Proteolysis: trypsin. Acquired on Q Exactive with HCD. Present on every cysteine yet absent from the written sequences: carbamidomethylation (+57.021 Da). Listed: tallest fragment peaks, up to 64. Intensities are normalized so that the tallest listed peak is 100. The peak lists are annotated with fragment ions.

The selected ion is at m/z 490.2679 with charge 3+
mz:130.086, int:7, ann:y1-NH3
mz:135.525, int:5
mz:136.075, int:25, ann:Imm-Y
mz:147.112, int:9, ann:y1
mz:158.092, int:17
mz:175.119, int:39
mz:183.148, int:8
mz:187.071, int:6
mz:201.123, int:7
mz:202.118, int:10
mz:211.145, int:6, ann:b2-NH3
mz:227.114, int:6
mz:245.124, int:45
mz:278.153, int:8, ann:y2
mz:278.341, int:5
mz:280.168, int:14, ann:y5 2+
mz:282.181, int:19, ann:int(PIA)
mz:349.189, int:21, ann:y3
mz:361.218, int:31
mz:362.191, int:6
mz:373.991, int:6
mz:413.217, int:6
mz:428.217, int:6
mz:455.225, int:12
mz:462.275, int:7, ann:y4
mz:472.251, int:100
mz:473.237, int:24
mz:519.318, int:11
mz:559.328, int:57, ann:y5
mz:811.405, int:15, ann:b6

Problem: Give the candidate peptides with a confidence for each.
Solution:
1. VKQYYEVPIAMK: 99%

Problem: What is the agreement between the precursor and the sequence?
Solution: Taking 490.2671 as the calculated m/z, the error equals +1.6 ppm.

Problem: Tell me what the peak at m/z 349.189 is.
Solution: The ion y3 gives the peak at m/z 349.189; it corresponds to the last 3 residues (AMK), charge 1+.

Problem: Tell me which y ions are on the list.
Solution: y1, y2, y3, y4 and y5.